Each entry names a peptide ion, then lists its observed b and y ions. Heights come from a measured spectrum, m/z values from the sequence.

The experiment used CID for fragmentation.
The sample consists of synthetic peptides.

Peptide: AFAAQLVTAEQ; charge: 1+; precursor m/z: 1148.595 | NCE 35
489.246	10	b5+
547.272	20	y5+
602.330	80	b6+
660.356	40	y6+
701.398	340	b7+
788.415	40	y7+
802.446	240	b8+
859.452	40	y8+
873.483	609	b9+
930.489	20	y9+
1002.525	999	b10+

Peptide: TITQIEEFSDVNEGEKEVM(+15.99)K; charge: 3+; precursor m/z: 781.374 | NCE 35
316.187	20	b3+
444.245	20	b4+
522.259	20	y4+
540.255	20	y9++
557.329	30	b5+
589.790	20	y10++
647.303	30	y11++
686.372	10	b6+
690.819	40	y12++
764.353	110	y13++
828.875	80	y14++
893.396	400	y15++
949.938	310	y16++
962.483	10	b8+
1013.967	100	y17++
1064.491	999	y18++
1079.504	20	y9+
1098.504	10	b19++

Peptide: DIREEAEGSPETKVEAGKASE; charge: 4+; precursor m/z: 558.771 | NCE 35
229.118	30	b2+
235.092	20	y2+
281.645	20	y6++
306.130	10	y3+
322.156	20	b5++
340.517	20	y10+++
346.167	10	y7++
357.674	80	b6++
385.219	30	b3+
395.701	20	y8++
415.882	999	y12+++
422.196	190	b7++
434.225	20	y4+
444.893	140	y13+++
450.707	90	b8++
459.748	30	y9++
463.900	100	y14+++
481.563	90	b13+++
491.246	150	y5+
494.223	509	b9++
506.914	50	y15+++
510.272	100	y10++
514.262	160	b4+
530.593	230	y16+++
542.749	160	b10++
562.283	30	y6+
573.607	20	y17+++
574.793	30	y11++
581.279	160	b16+++
600.287	30	b17+++
607.270	40	b11++
616.622	70	y18+++
623.320	789	y12++
643.305	100	b5+
657.794	120	b12++
666.836	160	y13++
668.655	160	y19+++
691.326	140	y7+
695.346	380	y14++
706.350	40	y20+++
714.342	270	b6+
721.842	140	b13++
759.868	70	y15++
771.376	150	b14++
790.394	20	y8+
795.386	10	y16++
835.897	110	b15++
843.384	120	b7+
871.416	10	b16++
899.926	10	b17++
900.406	30	b8+
987.438	130	b9+

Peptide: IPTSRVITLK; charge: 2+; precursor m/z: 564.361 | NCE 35
211.144	20	b2+
260.197	50	y2+
327.700	20	b6++
361.245	100	y3+
434.766	50	b8++
459.293	40	y8++
474.329	20	y4+
491.308	20	b9++
507.819	999	y9++
555.325	290	b5+
573.397	10	y5+
654.393	50	b6+
767.477	170	b7+
816.530	30	y7+
868.525	170	b8+
917.578	120	y8+
981.609	230	b9+
1014.631	60	y9+

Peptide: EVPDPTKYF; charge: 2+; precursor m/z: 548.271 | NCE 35
166.086	20	y1+
229.118	90	b2+
329.150	70	y2+
434.216	999	y7++
441.198	20	b4+
457.245	20	y3+
465.732	20	b8++
538.251	10	b5+
655.345	90	y5+
767.393	40	b7+
770.372	20	y6+
867.425	240	y7+
930.457	30	b8+